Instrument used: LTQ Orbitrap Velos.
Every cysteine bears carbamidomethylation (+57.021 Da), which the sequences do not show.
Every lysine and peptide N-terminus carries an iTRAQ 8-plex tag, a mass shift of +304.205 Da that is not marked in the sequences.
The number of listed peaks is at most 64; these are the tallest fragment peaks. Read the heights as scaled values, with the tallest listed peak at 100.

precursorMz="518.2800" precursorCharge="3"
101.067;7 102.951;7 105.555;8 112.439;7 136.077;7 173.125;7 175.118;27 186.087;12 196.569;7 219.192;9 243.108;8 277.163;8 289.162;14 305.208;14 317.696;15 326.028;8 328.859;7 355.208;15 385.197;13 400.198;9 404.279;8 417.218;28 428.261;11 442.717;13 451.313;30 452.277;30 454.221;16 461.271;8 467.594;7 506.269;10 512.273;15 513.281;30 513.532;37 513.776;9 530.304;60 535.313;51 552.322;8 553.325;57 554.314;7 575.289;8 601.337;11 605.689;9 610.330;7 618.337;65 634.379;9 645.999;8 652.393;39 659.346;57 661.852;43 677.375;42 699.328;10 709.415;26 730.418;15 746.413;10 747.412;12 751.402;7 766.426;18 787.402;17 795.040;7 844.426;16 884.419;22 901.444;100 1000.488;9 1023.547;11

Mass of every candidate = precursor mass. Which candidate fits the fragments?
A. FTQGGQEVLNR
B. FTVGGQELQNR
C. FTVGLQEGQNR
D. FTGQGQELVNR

Chosen: B (FTVGGQELQNR). Matches (b and y ions) = 5 for A, 14 for B, 10 for C and 6 for D.

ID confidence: 0.99
Interpreted peaks:
| m/z | ion |
|---|---|
| 175.118 | y1 |
| 186.087 | internal GQ |
| 243.108 | internal QN |
| 289.162 | y2 |
| 305.208 | cleaved tag |
| 385.197 | y6-H2O++ |
| 400.198 | y3-NH3 |
| 417.218 | y3 |
| 442.717 | y8-NH3++ |
| 452.277 | b1 |
| 512.273 | precursor-H2O+++ |
| 513.281 | y4-NH3 |
| 530.304 | y4 |
| 535.313 | b2-H2O |
| 553.325 | b2 |
| 634.379 | b3-H2O |
| 652.393 | b3 |
| 659.346 | y5 |
| 709.415 | b4 |
| 766.426 | b5 |
| 787.402 | y6 |
| 844.426 | y7 |
| 884.419 | y8-NH3 |
| 901.444 | y8 |
| 1023.547 | b7 |